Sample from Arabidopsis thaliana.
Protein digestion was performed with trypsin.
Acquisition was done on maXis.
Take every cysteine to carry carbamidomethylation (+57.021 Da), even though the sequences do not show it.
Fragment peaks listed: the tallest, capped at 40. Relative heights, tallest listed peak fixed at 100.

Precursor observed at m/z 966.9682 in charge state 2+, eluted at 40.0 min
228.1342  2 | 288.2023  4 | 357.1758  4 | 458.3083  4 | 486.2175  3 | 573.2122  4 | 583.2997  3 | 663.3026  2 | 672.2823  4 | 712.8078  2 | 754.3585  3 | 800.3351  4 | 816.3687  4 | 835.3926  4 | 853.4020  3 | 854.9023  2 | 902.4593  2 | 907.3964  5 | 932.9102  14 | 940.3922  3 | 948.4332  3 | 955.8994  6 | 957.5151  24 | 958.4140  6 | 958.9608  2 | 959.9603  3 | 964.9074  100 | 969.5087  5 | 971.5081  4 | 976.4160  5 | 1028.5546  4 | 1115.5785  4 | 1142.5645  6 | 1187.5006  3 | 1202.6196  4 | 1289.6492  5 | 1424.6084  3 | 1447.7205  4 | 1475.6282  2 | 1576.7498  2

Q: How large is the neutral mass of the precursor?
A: Taking the proton mass 1.00728 off the m/z and then multiplying by 2 gives 1931.922 Da.

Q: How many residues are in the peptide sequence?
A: A total of 18 residues.

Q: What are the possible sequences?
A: VQEEGTSSSAPECIGILR
Assignment confidence: 0.99
Also possible: n/a

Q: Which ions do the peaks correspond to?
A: 228.1342 b2+, 288.2023 y2+, 357.1758 b3+, 458.3083 y4+, 486.2175 b4+, 800.3351 b8-H2O+, 853.4020 y16++, 957.5151 y8+, 958.4140 b10-H2O+, 976.4160 b10+, 1028.5546 y9+, 1115.5785 y10+, 1202.6196 y11+, 1289.6492 y12+, 1447.7205 y14+, 1475.6282 b14+, 1576.7498 y15+

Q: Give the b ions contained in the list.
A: b2, b3, b4, b10 and b14.

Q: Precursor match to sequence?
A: The theoretical m/z is 966.9702, which gives an error of -2.1 ppm.